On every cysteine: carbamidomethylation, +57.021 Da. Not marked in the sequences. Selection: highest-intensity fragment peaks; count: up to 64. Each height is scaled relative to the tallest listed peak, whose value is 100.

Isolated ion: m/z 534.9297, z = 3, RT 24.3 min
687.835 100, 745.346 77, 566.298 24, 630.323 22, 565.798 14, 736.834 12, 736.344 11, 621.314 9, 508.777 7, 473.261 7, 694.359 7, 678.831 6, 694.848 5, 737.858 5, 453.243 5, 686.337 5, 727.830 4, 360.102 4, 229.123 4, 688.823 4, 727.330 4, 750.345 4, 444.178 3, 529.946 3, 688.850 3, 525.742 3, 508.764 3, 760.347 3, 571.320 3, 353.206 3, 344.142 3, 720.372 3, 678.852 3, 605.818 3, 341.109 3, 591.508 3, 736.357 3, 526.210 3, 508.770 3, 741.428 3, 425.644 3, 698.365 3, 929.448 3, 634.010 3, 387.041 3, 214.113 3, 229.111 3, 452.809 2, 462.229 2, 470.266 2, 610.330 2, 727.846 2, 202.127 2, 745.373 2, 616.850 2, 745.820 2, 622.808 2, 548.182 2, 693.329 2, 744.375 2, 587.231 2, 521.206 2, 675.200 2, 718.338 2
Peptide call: LDDENAEIRETAAR
Estimated probability: 90%
PTMs: none
Formula: C64H107N21O27
Monoisotopic mass: 1601.7645 Da
Error: +1.7 ppm
Share of listed intensity explained: 62%
Bond coverage: 6 of 13
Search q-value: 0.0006
Protein match: CN hydrolase domain-containing protein (NEF87_002976, A0ABY6HT45)
Residues: 265-278
Organism: Candidatus Lokiarchaeum
Measured neutral mass: 1601.767 Da
Explained peaks:
mz,ion
229.12,b2
344.14,b3
360.10,internal-DDE
473.26,y8(2+)
508.78,y9(2+)
565.80,y10(2+)
587.23,b5
621.31,y11-H2O(2+)
630.32,y11(2+)
678.83,y12-H2O(2+)
687.84,y12(2+)
736.34,y13-H2O(2+)
736.83,y13-NH3(2+)
745.35,y13(2+)

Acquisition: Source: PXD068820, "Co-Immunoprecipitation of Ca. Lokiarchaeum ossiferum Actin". Biological source: Candidatus Lokiarchaeum ossiferum. Recorded for this sample: material: formaldehyde-crosslinked cell lysate; treatment: IgG beads (control); extract: immunoprecipitation, on-bead digest. Digestion enzyme: trypsin. The experiment used timsTOF HT as its mass spectrometer.